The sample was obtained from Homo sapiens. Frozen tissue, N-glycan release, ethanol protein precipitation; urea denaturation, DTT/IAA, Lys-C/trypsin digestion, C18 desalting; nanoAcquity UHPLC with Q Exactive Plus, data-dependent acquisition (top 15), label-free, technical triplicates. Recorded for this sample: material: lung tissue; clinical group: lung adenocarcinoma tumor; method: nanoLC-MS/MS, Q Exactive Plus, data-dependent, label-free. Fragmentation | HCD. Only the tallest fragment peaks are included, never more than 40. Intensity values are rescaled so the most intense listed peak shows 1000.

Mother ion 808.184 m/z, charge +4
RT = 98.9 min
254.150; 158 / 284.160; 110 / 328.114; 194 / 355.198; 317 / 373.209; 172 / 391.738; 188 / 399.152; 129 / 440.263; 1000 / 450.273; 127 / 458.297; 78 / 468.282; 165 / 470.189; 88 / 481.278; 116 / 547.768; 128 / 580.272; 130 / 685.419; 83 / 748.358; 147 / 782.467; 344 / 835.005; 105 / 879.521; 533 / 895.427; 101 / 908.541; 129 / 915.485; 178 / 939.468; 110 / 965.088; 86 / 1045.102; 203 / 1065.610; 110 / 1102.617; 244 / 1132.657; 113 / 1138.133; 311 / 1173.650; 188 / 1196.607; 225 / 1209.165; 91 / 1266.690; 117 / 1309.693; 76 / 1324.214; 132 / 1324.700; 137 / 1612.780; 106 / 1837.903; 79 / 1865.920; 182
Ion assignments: 254.150: b3-H2O | 328.114: internal-PDD | 355.198: b4-H2O | 373.209: b4 | 391.738: y6++ | 399.152: internal-PDDA | 440.263: y7++ | 468.282: b5-H2O | 470.189: internal-PDDAA | 481.278: y8-NH3++ | 685.419: y5 | 782.467: y6 | 835.005: y15++ | 879.521: y7 | 908.541: y16++ | 915.485: y25+++ | 965.088: y17++ | 1045.102: y18++ | 1102.617: y19++ | 1132.657: y10 | 1138.133: y20++ | 1173.650: y21++ | 1209.165: y22++ | 1266.690: y23++ | 1324.214: y24++
Matches:
1. ASLTLPDDAAADC(cam)LFLRPGLPGVPPFLLHR | 0.99
Molecular formula: C148H233N39O40S
Intensity explained: 74%
Bond coverage: 16 of 29
Protein: Putative hydrolase DDAH2 (DDAH2, O95865)